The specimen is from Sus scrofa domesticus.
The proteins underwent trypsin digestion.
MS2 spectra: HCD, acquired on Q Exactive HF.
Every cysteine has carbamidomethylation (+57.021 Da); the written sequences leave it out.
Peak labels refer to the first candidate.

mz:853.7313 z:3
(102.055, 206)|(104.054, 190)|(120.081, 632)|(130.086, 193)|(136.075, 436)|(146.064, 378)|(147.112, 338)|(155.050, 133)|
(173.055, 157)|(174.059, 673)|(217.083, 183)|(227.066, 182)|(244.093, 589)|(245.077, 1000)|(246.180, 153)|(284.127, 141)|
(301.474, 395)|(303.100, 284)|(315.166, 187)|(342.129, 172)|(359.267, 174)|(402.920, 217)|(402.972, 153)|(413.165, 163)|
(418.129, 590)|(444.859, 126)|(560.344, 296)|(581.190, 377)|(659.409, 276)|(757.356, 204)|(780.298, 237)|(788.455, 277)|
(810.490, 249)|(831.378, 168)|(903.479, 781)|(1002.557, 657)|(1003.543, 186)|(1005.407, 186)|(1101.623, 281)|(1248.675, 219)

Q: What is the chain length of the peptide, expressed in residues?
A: It contains 22 residues.

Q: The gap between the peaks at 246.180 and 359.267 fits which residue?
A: Observed difference: 113.087. Matching residue: leucine or isoleucine (L/I). Residue mass: 113.084.

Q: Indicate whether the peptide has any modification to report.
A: Yes, it carries acetylation on the N-terminus.

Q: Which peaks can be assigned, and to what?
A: 102.055 [imm. E], 104.054 [imm. M], 120.081 [imm. F], 130.086 [y1-NH3], 136.075 [imm. Y], 146.064 [a1], 147.112 [y1], 174.059 [b1], 217.083 [int ED-CO], 227.066 [int ED-H2O], 245.077 [int ED], 246.180 [y2], 303.100 [b2], 315.166 [int SNI], 359.267 [y3], 418.129 [b3], 560.344 [y5], 581.190 [b4], 659.409 [y6], 780.298 [b6], 788.455 [y7], 903.479 [y8], 1002.557 [y9], 1101.623 [y10], 1248.675 [y11]

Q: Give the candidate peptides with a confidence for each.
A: [+42.0106]-MEDYQATEETAFVVDEVSNIVK
Confidence: confident, 99%
Not ruled out: none in contention